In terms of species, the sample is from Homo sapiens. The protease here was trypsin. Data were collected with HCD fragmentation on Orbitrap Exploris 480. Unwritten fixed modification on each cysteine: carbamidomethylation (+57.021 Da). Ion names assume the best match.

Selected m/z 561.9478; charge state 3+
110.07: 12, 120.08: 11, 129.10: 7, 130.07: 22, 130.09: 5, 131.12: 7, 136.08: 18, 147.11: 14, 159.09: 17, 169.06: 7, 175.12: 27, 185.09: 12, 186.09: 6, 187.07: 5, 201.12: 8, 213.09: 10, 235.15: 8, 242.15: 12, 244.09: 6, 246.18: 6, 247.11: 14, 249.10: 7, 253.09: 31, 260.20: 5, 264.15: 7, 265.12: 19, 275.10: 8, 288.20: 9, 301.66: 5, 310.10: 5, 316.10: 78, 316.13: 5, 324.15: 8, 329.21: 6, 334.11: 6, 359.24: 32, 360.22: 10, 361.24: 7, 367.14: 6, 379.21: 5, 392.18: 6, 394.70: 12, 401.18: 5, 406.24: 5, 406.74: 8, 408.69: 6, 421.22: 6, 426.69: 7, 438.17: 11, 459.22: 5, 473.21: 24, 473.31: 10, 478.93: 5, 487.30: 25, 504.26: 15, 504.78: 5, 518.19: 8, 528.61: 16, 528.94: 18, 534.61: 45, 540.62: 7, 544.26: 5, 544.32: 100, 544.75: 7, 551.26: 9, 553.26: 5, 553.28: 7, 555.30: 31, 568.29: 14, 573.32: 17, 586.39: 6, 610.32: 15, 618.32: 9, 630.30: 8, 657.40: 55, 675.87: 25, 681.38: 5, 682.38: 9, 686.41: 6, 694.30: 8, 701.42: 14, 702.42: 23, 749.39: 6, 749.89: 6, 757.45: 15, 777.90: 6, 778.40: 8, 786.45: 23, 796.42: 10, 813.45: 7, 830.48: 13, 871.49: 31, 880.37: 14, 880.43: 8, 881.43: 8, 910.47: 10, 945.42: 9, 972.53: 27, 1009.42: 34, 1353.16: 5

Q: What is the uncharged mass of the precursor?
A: In daltons, 1682.822, from (m/z − 1.00728) × 3.

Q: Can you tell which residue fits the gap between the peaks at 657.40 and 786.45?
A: Subtraction gives 129.05, which matches the residue mass of glutamate (E) (129.04).

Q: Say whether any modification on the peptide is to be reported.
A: The answer is yes: oxidation on M3.

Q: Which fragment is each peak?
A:
110.07 imm H
159.09 imm W
169.06 b2-H2O
175.12 y1
186.09 GQ internal
187.07 b2
242.15 LQ internal
264.15 y5-NH3²⁺
288.20 y2
316.10 b3-H2O
316.13 WE internal
324.15 HW internal
329.21 y6²⁺
334.11 b3
359.24 y3
379.21 LQH internal
487.30 y4
540.62 precursor-CH4SO³⁺
544.32 y5
555.30 y9²⁺
610.32 y10-H2O²⁺
657.40 y6
675.87 y11²⁺
694.30 b6-H2O
749.39 y12²⁺
749.89 y12²⁺+i
777.90 y13²⁺
778.40 y13²⁺+i
786.45 y7
880.37 b7-H2O
972.53 y8
1009.42 b8-H2O

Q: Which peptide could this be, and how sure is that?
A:
* EGM[Oxidation]LQHWELGQALR: 0.99

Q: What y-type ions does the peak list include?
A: y1, y2, y3, y4, y5, y6, y7, y8, y9, y11, y12 and y13.

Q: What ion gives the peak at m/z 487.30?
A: The peak at m/z 487.30 belongs to y4, i.e. the last 4 residues (QALR), charge 1+.